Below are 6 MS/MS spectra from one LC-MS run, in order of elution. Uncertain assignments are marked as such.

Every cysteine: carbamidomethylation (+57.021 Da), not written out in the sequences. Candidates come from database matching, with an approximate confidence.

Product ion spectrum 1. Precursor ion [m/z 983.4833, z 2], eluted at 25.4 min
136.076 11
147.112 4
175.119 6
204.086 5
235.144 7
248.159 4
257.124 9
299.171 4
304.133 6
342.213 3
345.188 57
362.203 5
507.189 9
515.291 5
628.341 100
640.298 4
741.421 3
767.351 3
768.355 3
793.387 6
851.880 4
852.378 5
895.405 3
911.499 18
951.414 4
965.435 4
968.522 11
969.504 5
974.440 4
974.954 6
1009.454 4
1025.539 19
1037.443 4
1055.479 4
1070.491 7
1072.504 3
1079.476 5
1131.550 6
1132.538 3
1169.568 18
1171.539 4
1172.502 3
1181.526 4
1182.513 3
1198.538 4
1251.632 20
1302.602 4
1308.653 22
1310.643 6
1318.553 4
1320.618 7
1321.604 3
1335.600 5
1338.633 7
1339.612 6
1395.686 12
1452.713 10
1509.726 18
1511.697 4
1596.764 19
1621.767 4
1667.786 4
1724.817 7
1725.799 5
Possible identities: {"GAIGASGGSGPEGGP[+15.9949]GLP[+15.9949]GLP[+15.9949]GR": "75%"}
Peaks accounted for:
136.076 11 ?
147.112 4 ?
175.119 6 y1
204.086 5 ?
235.144 7 ?
248.159 4 ?
257.124 9 ?
299.171 4 b4
304.133 6 ?
342.213 3 ?
345.188 57 y3
362.203 5 ?
507.189 9 ?
515.291 5 y5
628.341 100 y6
640.298 4 b9-H2O
741.421 3 y7
767.351 3 ?
768.355 3 ?
793.387 6 ?
851.880 4 ?
852.378 5 ?
895.405 3 ?
911.499 18 y9
951.414 4 ?
965.435 4 ?
968.522 11 y10
969.504 5 ?
974.440 4 ?
974.954 6 ?
1009.454 4 ?
1025.539 19 y11
1037.443 4 ?
1055.479 4 b14
1070.491 7 ?
1072.504 3 ?
1079.476 5 ?
1131.550 6 ?
1132.538 3 ?
1169.568 18 ?
1171.539 4 ?
1172.502 3 ?
1181.526 4 ?
1182.513 3 ?
1198.538 4 ?
1251.632 20 y13
1302.602 4 ?
1308.653 22 y14
1310.643 6 ?
1318.553 4 ?
1320.618 7 b17-H2O
1321.604 3 ?
1335.600 5 ?
1338.633 7 b17
1339.612 6 ?
1395.686 12 y15
1452.713 10 y16
1509.726 18 y17
1511.697 4 ?
1596.764 19 y18
1621.767 4 b20
1667.786 4 y19
1724.817 7 y20
1725.799 5 ?

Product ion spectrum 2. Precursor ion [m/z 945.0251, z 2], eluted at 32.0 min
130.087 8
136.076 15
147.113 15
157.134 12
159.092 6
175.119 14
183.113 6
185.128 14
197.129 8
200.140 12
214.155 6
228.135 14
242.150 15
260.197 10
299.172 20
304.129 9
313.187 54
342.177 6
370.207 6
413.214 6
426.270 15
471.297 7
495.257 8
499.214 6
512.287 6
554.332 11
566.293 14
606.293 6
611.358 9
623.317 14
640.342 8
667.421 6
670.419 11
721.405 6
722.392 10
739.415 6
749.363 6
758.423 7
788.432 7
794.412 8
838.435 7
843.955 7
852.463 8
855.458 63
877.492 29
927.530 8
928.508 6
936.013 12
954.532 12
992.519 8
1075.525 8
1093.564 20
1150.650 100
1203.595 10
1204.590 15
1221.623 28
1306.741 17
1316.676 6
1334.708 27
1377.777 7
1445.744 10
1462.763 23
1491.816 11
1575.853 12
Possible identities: {"ALQIQIQTDGFRQEIK isolated at M+1": "99%"}
Mods: none
Bonds covered: 10 of 15
Order taken from the database: A1-L2, G10-E14
Peaks accounted for:
130.087 8 y1-NH3
136.076 15 ?
147.113 15 y1
157.134 12 a2
159.092 6 ?
175.119 14 ?
183.113 6 ?
185.128 14 b2
197.129 8 ?
200.140 12 ?
214.155 6 LQ-CO internal
228.135 14 ?
242.150 15 LQ internal
260.197 10 y2
299.172 20 ?
304.129 9 ?
313.187 54 b3
342.177 6 ?
370.207 6 QIQ internal
413.214 6 ?
426.270 15 b4
471.297 7 ?
495.257 8 ?
499.214 6 ?
512.287 6 ?
554.332 11 b5
566.293 14 ?
606.293 6 ?
611.358 9 ?
623.317 14 ?
640.342 8 ?
667.421 6 b6
670.419 11 ?
721.405 6 ?
722.392 10 ?
739.415 6 ?
749.363 6 ?
758.423 7 ?
788.432 7 y13²⁺
794.412 8 ?
838.435 7 ?
843.955 7 y14-NH3²⁺
852.463 8 y14²⁺
855.458 63 ?
877.492 29 y7
927.530 8 ?
928.508 6 ?
936.013 12 precursor-NH3²⁺
954.532 12 ?
992.519 8 y8
1075.525 8 ?
1093.564 20 y9
1150.650 100 ?
1203.595 10 ?
1204.590 15 y10-NH3
1221.623 28 y10
1306.741 17 ?
1316.676 6 ?
1334.708 27 y11
1377.777 7 ?
1445.744 10 y12-NH3
1462.763 23 y12
1491.816 11 ?
1575.853 12 y13

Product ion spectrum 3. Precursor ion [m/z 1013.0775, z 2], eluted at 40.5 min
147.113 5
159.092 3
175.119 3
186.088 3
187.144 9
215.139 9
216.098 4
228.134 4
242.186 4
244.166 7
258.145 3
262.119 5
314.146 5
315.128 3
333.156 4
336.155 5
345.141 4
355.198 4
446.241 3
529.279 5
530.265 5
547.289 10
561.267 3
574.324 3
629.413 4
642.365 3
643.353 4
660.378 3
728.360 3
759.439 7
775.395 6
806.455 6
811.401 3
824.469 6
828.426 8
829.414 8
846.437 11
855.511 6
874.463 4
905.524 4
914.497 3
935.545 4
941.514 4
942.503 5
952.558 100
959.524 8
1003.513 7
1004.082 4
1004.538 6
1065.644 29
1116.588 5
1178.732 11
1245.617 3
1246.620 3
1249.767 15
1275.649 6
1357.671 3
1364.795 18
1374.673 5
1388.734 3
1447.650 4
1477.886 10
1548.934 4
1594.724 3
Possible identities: {"TLFNALDAILPPERPTKK isolated at M+1": "99%"}
Mods: none
Bonds covered: 11 of 17
Order taken from the database: T1-L2, F3-N4, P12-E13, R14-K17
Peaks accounted for:
147.113 5 y1
159.092 3 ?
175.119 3 ?
186.088 3 NA internal
187.144 9 a2
215.139 9 b2
216.098 4 ?
228.134 4 ?
242.186 4 ?
244.166 7 ?
258.145 3 ?
262.119 5 FN internal
314.146 5 ?
315.128 3 ?
333.156 4 FNA internal
336.155 5 ?
345.141 4 ?
355.198 4 ?
446.241 3 LFNA internal
529.279 5 b5-H2O
530.265 5 b5-NH3
547.289 10 b5
561.267 3 ?
574.324 3 ?
629.413 4 y5
642.365 3 b6-H2O
643.353 4 b6-NH3
660.378 3 b6
728.360 3 ?
759.439 7 ?
775.395 6 b7
806.455 6 ?
811.401 3 ?
824.469 6 ?
828.426 8 b8-H2O
829.414 8 b8-NH3
846.437 11 b8
855.511 6 y7
874.463 4 ?
905.524 4 y16²⁺
914.497 3 ?
935.545 4 y8-NH3
941.514 4 b9-H2O
942.503 5 b9-NH3
952.558 100 y8
959.524 8 b9
1003.513 7 ?
1004.082 4 precursor-NH3²⁺
1004.538 6 ?
1065.644 29 y9
1116.588 5 ?
1178.732 11 y10
1245.617 3 ?
1246.620 3 ?
1249.767 15 y11
1275.649 6 ?
1357.671 3 ?
1364.795 18 y12
1374.673 5 ?
1388.734 3 ?
1447.650 4 ?
1477.886 10 y13
1548.934 4 y14
1594.724 3 ?

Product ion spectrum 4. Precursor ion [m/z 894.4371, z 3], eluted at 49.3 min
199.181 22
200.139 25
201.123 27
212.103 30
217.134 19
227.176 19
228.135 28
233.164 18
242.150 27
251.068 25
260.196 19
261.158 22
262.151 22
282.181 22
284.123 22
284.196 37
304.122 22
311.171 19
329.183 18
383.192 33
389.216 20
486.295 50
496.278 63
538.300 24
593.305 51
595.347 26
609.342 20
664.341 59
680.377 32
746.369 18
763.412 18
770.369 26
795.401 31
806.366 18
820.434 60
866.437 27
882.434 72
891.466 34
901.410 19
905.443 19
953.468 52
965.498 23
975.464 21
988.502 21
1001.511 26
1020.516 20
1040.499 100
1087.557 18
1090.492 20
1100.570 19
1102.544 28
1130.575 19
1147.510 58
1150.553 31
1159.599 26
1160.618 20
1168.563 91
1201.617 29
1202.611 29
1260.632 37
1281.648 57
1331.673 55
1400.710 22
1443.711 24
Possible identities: {"FLQVEEIENVFAIGDCNNTPELK isolated at M+2": "98%"}
Mods: only the fixed ones
Bonds covered: 11 of 22
Order taken from the database: F1-L2, V4-E6, I7-E8, F11-I13, C16-T19, P20-E21, L22-K23
Peaks accounted for:
199.181 22 ?
200.139 25 ?
201.123 27 ?
212.103 30 ?
217.134 19 ?
227.176 19 ?
228.135 28 ?
233.164 18 a2
242.150 27 ?
251.068 25 ?
260.196 19 y2
261.158 22 b2
262.151 22 ?
282.181 22 ?
284.123 22 ?
284.196 37 ?
304.122 22 ?
311.171 19 ?
329.183 18 ?
383.192 33 ?
389.216 20 b3
486.295 50 y4
496.278 63 ?
538.300 24 ?
593.305 51 ?
595.347 26 ?
609.342 20 ?
664.341 59 ?
680.377 32 ?
746.369 18 b6
763.412 18 ?
770.369 26 ?
795.401 31 ?
806.366 18 ?
820.434 60 ?
866.437 27 ?
882.434 72 ?
891.466 34 ?
901.410 19 ?
905.443 19 ?
953.468 52 ?
965.498 23 ?
975.464 21 y8
988.502 21 b8
1001.511 26 ?
1020.516 20 ?
1040.499 100 ?
1087.557 18 ?
1090.492 20 y9
1100.570 19 ?
1102.544 28 b9
1130.575 19 ?
1147.510 58 y10
1150.553 31 ?
1159.599 26 ?
1160.618 20 ?
1168.563 91 ?
1201.617 29 b10
1202.611 29 b10 M+1
1260.632 37 ?
1281.648 57 ?
1331.673 55 b11-NH3
1400.710 22 ?
1443.711 24 ?

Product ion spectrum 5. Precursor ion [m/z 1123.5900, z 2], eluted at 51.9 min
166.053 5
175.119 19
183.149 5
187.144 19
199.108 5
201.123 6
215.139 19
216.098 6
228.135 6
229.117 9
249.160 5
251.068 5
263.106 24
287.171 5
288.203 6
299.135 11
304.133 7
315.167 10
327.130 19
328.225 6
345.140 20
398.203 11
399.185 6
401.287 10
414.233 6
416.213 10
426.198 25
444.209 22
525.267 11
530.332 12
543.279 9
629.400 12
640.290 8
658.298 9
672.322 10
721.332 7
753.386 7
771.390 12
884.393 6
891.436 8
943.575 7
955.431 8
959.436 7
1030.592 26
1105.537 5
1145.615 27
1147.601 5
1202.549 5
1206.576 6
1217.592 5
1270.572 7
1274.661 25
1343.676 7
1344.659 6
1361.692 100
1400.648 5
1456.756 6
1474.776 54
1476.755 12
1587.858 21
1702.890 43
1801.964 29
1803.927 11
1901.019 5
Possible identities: {"ESGAVVDLLSEDSSNIVELIR isolated at M+1": "99%"}
Mods: none
Bonds covered: 14 of 20
Order taken from the database: E1-A4, S13-I16
Peaks accounted for:
166.053 5 ?
175.119 19 y1
183.149 5 ?
187.144 19 ?
199.108 5 ?
201.123 6 LS internal
215.139 19 ?
216.098 6 SGA internal
228.135 6 NI internal
229.117 9 DL internal
249.160 5 ?
251.068 5 ?
263.106 24 ?
287.171 5 ?
288.203 6 y2
299.135 11 ?
304.133 7 ?
315.167 10 SNI internal
327.130 19 b4-H2O
328.225 6 ?
345.140 20 b4
398.203 11 ?
399.185 6 ?
401.287 10 y3
414.233 6 SNIV internal
416.213 10 a5
426.198 25 b5-H2O
444.209 22 b5
525.267 11 b6-H2O
530.332 12 y4
543.279 9 b6
629.400 12 y5
640.290 8 b7-H2O
658.298 9 b7
672.322 10 ?
721.332 7 ?
753.386 7 b8-H2O
771.390 12 b8
884.393 6 ?
891.436 8 ?
943.575 7 ?
955.431 8 ?
959.436 7 ?
1030.592 26 y9
1105.537 5 ?
1145.615 27 y10
1147.601 5 ?
1202.549 5 ?
1206.576 6 ?
1217.592 5 ?
1270.572 7 ?
1274.661 25 y11
1343.676 7 y12-H2O
1344.659 6 y12-NH3
1361.692 100 y12
1400.648 5 ?
1456.756 6 y13-H2O
1474.776 54 y13
1476.755 12 ?
1587.858 21 y14
1702.890 43 y15
1801.964 29 y16
1803.927 11 ?
1901.019 5 y17

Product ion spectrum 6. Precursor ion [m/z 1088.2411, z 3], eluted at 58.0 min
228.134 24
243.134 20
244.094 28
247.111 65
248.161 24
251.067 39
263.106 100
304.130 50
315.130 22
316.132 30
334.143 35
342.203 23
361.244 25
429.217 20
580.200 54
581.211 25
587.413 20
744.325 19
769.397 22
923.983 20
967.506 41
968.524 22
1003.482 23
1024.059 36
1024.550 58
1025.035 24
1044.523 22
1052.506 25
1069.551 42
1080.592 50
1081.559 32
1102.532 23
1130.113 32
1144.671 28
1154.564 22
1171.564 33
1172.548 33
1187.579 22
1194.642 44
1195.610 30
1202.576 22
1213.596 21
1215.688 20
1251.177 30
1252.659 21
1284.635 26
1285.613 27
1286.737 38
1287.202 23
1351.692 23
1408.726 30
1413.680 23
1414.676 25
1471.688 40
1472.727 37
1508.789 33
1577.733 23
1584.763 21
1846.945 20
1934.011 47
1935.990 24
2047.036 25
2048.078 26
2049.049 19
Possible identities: {"VM[+15.9949]SLNEALEVIISSNEETAASLKNDLLLTK isolated at M+1": "85%"}
Mods: oxidation on M2
Bonds covered: 13 of 29
Order taken from the database: V1-M2, L4-A7, S14-A20, S21-D25, T29-K30
Peaks accounted for:
228.134 24 ?
243.134 20 ?
244.094 28 ?
247.111 65 b2
248.161 24 y2
251.067 39 ?
263.106 100 ?
304.130 50 ?
315.130 22 NEA internal
316.132 30 b3-H2O
334.143 35 b3
342.203 23 LEV internal
361.244 25 y3
429.217 20 b4-H2O
580.200 54 ?
581.211 25 ?
587.413 20 y5
744.325 19 b7-NH3
769.397 22 ?
923.983 20 y17²⁺
967.506 41 y18²⁺
968.524 22 ?
1003.482 23 b9
1024.059 36 y19²⁺
1024.550 58 ?
1025.035 24 ?
1044.523 22 ?
1052.506 25 ?
1069.551 42 ?
1080.592 50 y20²⁺
1081.559 32 ?
1102.532 23 b10
1130.113 32 y21²⁺
1144.671 28 y10
1154.564 22 ?
1171.564 33 ?
1172.548 33 ?
1187.579 22 ?
1194.642 44 y22²⁺
1195.610 30 ?
1202.576 22 ?
1213.596 21 ?
1215.688 20 ?
1251.177 30 y23²⁺
1252.659 21 ?
1284.635 26 ?
1285.613 27 ?
1286.737 38 ?
1287.202 23 ?
1351.692 23 ?
1408.726 30 ?
1413.680 23 ?
1414.676 25 ?
1471.688 40 ?
1472.727 37 ?
1508.789 33 ?
1577.733 23 ?
1584.763 21 ?
1846.945 20 y17
1934.011 47 y18
1935.990 24 ?
2047.036 25 ?
2048.078 26 ?
2049.049 19 ?

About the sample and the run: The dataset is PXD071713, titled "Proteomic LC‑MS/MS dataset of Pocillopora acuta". The sample originates from Pocillopora acuta. Pools of 10 larvae extracted with TFA and neutralised with Tris, reduced (TCEP), alkylated (chloroacetamide), trypsin-digested and C18-desalted. NanoLC on CSH C18 with a 45 min gradient, Q Exactive HF, positive ESI, Top20 DDA. Recorded for this sample: material: whole larvae (pool of 10); time: planula larva. The digesting enzyme was trypsin. Instrument = Q Exactive HF; fragmentation = HCD.